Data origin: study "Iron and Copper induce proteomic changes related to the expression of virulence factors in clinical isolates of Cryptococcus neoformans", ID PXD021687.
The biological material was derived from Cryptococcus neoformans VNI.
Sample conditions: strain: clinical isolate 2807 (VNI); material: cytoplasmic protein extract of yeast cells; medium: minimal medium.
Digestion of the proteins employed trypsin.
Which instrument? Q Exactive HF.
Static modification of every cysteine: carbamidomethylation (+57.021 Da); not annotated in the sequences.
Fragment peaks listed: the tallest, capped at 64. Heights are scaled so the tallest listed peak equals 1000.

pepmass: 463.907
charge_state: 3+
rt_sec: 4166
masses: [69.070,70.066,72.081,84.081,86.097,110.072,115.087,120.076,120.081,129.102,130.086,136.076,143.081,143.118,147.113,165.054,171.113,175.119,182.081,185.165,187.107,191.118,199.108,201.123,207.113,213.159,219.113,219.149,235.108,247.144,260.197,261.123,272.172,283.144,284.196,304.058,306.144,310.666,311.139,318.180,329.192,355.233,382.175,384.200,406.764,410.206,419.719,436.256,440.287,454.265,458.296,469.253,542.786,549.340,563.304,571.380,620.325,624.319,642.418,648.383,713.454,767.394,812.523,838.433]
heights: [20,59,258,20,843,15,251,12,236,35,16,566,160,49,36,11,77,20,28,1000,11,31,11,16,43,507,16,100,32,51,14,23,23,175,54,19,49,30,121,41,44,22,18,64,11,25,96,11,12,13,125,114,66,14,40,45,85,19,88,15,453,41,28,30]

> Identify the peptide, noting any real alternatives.
1) AAYFVAFGPHGPR (prob. 0.99)

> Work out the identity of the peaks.
136.076: imm. Y, 72.081: imm. V, 115.087: a_2, 120.081: imm. F, 143.081: b_2, 469.253: y_9^2, 419.719: y_8^2, 620.325: y_6, 542.786: y_10^2, 384.200: y_7^2, 70.066: imm. P, 306.144: b_3, 329.192: y_3, 767.394: y_7, 318.180: int FVA, 563.304: y_5, 310.666: y_6^2, 838.433: y_8, 410.206: int YFV, 272.172: y_2, 175.119: y_1, 624.319: y_11^2, 382.175: int AYF, 110.072: imm. H